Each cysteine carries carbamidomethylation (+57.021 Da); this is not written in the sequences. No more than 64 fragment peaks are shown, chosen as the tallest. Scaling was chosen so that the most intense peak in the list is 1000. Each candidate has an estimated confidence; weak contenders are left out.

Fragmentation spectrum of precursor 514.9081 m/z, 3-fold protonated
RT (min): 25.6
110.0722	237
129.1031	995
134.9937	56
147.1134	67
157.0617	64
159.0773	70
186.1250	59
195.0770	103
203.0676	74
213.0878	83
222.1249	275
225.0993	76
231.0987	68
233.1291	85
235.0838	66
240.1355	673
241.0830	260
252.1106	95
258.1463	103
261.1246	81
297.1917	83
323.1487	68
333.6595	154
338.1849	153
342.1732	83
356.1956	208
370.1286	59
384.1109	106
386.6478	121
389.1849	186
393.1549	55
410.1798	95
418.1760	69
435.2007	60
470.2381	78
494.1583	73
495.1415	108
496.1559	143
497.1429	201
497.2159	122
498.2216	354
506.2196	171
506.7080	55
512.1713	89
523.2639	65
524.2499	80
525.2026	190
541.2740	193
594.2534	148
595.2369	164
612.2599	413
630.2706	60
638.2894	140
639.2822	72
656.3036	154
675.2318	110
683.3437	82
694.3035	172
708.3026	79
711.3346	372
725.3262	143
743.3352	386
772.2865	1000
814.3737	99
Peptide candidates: {"EEEKNVASDANHSL": "confident, 99%"}
Chemical formula: C62H99N19O27 | Theoretical neutral mass: 1541.6958 Da | Explained intensity: 43% | Bond coverage: 7 of 13 | Residues whose order the peaks leave open: E1-N5, H12-L14
Annotated peaks:
356.1956	y3+
470.2381	y4+
541.2740	y5+
656.3036	y6+
743.3352	y7+
814.3737	y8+
630.2706	b5+
338.1849	y3-H2O+
523.2639	y5-H2O+
524.2499	y5-NH3+
638.2894	y6-H2O+
639.2822	y6-NH3+
725.3262	y7-H2O+
241.0830	b2-H2O+
370.1286	b3-H2O+
498.2216	b4-H2O+
612.2599	b5-H2O+
711.3346	b6-H2O+
435.2007	b8-H2O++
231.0987	a2+
240.1355	int. VAS-H2O
258.1463	int. VAS
323.1487	int. ANH
410.1798	int. ANHS
110.0722	immonium H

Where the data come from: The origin of the sample is Homo sapiens. Precursor fragmentation: HCD.